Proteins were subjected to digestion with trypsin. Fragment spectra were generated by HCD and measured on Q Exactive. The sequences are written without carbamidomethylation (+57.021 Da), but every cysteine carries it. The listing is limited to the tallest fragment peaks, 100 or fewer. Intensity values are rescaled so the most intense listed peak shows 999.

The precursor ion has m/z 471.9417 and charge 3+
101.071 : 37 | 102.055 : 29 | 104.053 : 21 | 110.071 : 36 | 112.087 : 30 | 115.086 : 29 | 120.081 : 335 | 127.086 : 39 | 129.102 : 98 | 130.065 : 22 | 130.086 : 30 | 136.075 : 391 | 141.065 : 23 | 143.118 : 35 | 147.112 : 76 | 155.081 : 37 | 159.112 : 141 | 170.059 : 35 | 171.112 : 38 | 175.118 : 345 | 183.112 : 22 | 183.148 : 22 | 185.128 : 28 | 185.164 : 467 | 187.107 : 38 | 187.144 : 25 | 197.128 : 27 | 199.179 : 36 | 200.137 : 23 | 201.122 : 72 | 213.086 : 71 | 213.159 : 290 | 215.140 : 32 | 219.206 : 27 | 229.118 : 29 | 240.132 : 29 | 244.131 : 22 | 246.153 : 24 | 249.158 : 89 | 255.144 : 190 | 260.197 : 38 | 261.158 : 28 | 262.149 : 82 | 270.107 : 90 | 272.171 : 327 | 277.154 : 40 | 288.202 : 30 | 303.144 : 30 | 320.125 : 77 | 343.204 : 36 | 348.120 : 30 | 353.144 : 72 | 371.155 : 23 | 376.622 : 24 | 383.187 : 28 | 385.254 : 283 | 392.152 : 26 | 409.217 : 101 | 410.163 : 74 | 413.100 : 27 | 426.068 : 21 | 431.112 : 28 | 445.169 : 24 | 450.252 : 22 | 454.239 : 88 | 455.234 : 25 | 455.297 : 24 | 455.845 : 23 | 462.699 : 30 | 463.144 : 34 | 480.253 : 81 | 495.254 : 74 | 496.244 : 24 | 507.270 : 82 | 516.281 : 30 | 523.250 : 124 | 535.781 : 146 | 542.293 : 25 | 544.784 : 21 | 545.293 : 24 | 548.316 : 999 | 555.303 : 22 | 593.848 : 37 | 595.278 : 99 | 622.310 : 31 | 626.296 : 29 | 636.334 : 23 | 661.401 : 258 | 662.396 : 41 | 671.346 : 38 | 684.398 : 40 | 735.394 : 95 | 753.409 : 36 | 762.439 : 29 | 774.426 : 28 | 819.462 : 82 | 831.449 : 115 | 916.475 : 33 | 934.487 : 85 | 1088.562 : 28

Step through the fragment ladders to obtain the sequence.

At charge 3+, a precursor m/z of 471.9417 gives a neutral mass of 1412.803 Da.

y series from the C-terminal end, starting value H2O + H+ (19.018):
y1 175.118: +156.100 = R
y2 272.171: +97.053 = P
y3 385.254: +113.083 = L/I
y4 548.316: +163.062 = Y
y5 661.401: +113.085 = L/I
y6 762.439: +101.038 = T
y7 819.462: +57.023 = G
y8 934.487: +115.025 = D
y10 1088.562: +154.075 = a gap, perhaps G + P
Delta (MH+ - last y): 325.25 = unidentified residues

b ions read from the N-terminal end; the starting point is a proton (1.007):
b2 213.159: +212.152 = a gap, perhaps L/I + V
b(n) 753.409: +540.250 = unidentified residues

The complement of y 1088.562 lies 113.10 from b 213.159: L/I

Reading, N- to C-terminus: {212.152}L{154.075}DGTLYLPR (unresolved stretches are given as masses). Each L may be isoleucine.

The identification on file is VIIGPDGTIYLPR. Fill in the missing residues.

212.152 = VI (calculated 212.152)
154.075 = GP (calculated 154.074)
Calculated mass 1412.803 Da; observed 1412.803 Da.

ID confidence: firm, 99%
Peak labels:
* 112.087 = Imm-R-NH3
* 127.086 = int. GP-CO
* 136.075 = Imm-Y
* 143.118 = int. IG-CO
* 155.081 = int. GP
* 171.112 = int. IG
* 175.118 = y1
* 185.164 = a2
* 187.144 = int. TI-CO
* 197.128 = int. TI-H2O
* 213.086 = int. PD
* 213.159 = b2
* 215.140 = int. TI
* 249.158 = int. IY-CO
* 255.144 = y2-NH3
* 270.107 = int. GPD
* 272.171 = y2
* 277.154 = int. IY
* 371.155 = int. PDGT
* 385.254 = y3
* 507.270 = y9-H2O^2
* 516.281 = y9^2
* 535.781 = y10-H2O^2
* 544.784 = y10^2
* 548.316 = y4
* 661.401 = y5
* 735.394 = b8-H2O
* 753.409 = b8
* 762.439 = y6
* 819.462 = y7
* 916.475 = y8-H2O
* 934.487 = y8
* 1088.562 = y10